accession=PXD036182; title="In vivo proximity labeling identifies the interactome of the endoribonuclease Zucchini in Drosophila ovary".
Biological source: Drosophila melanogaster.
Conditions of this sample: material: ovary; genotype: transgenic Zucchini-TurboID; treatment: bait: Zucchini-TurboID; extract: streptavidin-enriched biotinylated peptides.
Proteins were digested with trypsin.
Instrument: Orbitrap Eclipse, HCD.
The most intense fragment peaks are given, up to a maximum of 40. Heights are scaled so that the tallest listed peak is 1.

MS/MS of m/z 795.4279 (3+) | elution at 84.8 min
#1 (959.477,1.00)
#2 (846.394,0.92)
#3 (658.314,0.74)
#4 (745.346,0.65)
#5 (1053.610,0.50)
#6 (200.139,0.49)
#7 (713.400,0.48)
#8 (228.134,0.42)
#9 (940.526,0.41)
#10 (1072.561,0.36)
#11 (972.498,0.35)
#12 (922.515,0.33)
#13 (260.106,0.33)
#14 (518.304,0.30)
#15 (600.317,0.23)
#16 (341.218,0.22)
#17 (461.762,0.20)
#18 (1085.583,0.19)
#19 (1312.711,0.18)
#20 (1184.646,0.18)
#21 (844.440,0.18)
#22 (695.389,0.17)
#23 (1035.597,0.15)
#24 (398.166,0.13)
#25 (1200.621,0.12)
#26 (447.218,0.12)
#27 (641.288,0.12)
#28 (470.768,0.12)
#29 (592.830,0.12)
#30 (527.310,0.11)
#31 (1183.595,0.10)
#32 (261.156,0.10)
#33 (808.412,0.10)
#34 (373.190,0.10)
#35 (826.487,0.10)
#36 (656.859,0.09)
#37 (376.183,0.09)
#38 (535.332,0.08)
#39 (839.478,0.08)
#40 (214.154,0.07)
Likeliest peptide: [+57.0215]-GILPKAMATIMQIITSPNADNK
Confidence: 0.45
Lower-ranked matches: none close
Precursor neutral mass: 2383.262 Da
Fragment matches: 200.139 a2, 228.134 b2, 260.106 internal-MQ, 261.156 y2, 341.218 b3, 373.190 internal-IMQ, 376.183 y3, 398.166 internal-PNAD, 447.218 y4, 461.762 b9-H2O 2+, 470.768 b9 2+, 518.304 b10-H2O 2+, 527.310 b10 2+, 592.830 b11 2+, 600.317 internal-PKAMAT, 641.288 y6-NH3, 656.859 b12 2+, 658.314 y6, 713.400 b13 2+, 745.346 y7, 839.478 b8, 846.394 y8, 922.515 b9-H2O, 940.526 b9, 959.477 y9, 1035.597 b10-H2O, 1053.610 b10, 1072.561 y10, 1183.595 y11-NH3, 1184.646 b11, 1200.621 y11, 1312.711 b12